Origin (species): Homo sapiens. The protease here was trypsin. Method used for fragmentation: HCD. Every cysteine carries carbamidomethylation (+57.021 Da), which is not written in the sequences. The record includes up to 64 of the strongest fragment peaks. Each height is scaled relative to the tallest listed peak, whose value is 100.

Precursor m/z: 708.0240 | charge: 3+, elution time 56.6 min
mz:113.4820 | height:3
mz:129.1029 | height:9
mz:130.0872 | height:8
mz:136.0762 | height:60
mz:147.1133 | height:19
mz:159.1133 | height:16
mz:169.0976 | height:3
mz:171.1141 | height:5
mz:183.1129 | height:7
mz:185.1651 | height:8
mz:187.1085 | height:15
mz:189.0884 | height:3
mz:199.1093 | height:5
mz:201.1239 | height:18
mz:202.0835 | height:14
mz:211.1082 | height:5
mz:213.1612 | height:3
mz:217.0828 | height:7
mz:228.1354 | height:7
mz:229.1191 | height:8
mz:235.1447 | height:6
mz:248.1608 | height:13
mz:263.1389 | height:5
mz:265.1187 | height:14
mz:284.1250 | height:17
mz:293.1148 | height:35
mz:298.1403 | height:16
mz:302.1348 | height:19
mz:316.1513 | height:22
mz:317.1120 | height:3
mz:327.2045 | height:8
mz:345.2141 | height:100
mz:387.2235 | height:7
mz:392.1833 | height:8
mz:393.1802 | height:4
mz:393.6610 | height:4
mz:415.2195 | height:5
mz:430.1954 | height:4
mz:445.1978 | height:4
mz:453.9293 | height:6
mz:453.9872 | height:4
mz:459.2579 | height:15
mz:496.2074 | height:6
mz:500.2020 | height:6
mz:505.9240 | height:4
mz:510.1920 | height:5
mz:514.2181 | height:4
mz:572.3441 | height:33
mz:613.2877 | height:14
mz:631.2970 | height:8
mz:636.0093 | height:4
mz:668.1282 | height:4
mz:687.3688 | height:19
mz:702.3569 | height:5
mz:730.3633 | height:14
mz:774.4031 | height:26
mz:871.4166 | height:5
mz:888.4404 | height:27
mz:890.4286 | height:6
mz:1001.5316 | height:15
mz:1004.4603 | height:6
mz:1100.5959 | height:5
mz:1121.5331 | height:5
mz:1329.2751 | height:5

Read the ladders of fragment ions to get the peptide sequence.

With m/z 708.0240 and charge 3+, the precursor has a neutral mass of 2121.050 Da.

With water plus a proton (19.018) as the starting point, the y ladder from the C-terminus reads:
y1 147.1133: +128.0955 = K
y2 248.1608: +101.0475 = T
y3 345.2141: +97.0533 = P
y4 459.2579: +114.0438 = N
y5 572.3441: +113.0862 = L/I
y6 687.3688: +115.0247 = D
y7 774.4031: +87.0343 = S
y8 888.4404: +114.0373 = N
y9 1001.5316: +113.0912 = L/I
y10 1100.5959: +99.0643 = V
From the last y ion to the whole peptide (MH+): 1021.46 = a stretch of undetermined residues

b-ion series, N-terminus onward, starting at 1.007 (a proton):
b2 187.1085: +186.1012 = tentatively S + V, order unknown
b3 302.1348: +115.0263 = tentatively D
b4 415.2195: +113.0847 = L/I
b6 631.2970: +216.0775 = tentatively D + T, or E + S, order unknown
b7 730.3633: +99.0663 = V
b? 1121.5331: +391.1698 = a stretch of undetermined residues

From b 730.3633, y 1100.5959 and the neutral mass: 292.11 = tentatively E + Y, order unknown

Putting the steps together: {186.1012}{115.0263}L{216.0775}V{292.11}VLNSDLNPTK. This is not a full sequence. I and L are not distinguished.

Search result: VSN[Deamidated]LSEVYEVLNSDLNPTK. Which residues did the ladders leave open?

186.1012 = VS (calculated 186.100)
115.0263 = N[Deamidated] (calculated 115.027)
216.0775 = SE (calculated 216.075)
292.11 = YE (calculated 292.106)
Its calculated mass is 2121.048 Da, and the precursor gives 2121.050.

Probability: 0.99
Matched peaks: 345.2141 -> y3+; 136.0762 -> immonium Y; 293.1148 -> internal-YE; 572.3441 -> y5+; 888.4404 -> y8+; 774.4031 -> y7+; 316.1513 -> internal-SN[Deamidated]L; 302.1348 -> b3+; 687.3688 -> y6+; 147.1133 -> y1+; 201.1239 -> internal-LS; 284.1250 -> b3-H2O+; 298.1403 -> internal-SN[Deamidated]L-H2O; 159.1133 -> a2+; 1001.5316 -> y9+; 459.2579 -> y4+; 187.1085 -> b2+; 265.1187 -> internal-YE-CO; 202.0835 -> internal-NS; 613.2877 -> b6-H2O+; 730.3633 -> b7+; 248.1608 -> y2+; 129.1029 -> y1-H2O+; 392.1833 -> internal-EVY; 185.1651 -> internal-VL-CO; 130.0872 -> y1-NH3+; 631.2970 -> b6+; 327.2045 -> y3-H2O+; 229.1191 -> internal-N[Deamidated]L; 183.1129 -> internal-LS-H2O; 228.1354 -> internal-LN; 217.0828 -> internal-SE; 387.2235 -> a4+; 235.1447 -> internal-VY-CO; 1004.4603 -> b9-H2O+; 263.1389 -> internal-VY; 871.4166 -> y8-NH3+; 415.2195 -> b4+; 199.1093 -> internal-PT; 702.3569 -> precursor-NH3+++; 1100.5959 -> y10+; 171.1141 -> internal-PT-CO; 1121.5331 -> b10+; 430.1954 -> internal-LNSD; 169.0976 -> b2-H2O+; 213.1612 -> internal-VL; 189.0884 -> internal-SE-CO; 317.1120 -> internal-NSD